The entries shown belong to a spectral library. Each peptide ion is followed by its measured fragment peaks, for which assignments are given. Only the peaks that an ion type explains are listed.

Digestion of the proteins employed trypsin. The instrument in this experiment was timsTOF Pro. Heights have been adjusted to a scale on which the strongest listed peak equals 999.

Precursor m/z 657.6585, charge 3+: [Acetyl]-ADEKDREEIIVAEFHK
284.163=153[y2] 431.232=320[y3] 508.212=312[b8++] 508.714=346[b8++ isotope]
555.750=177[b9-H2O++] 564.755=841[b9++] 601.234=102[b5] 613.296=130[y5-H2O]
621.299=269[b10++] 631.314=999[y5] 651.982=286[parent-NH3+++] 670.824=228[b11++]
712.371=218[y6-H2O] 730.379=948[y6] 743.379=277[y12++] 807.434=338[y13++]
843.460=445[y7] 871.955=127[y14++] 1015.421=250[b8] 1128.509=229[b9]
1129.508=256[b9 isotope]
Match probability: 99%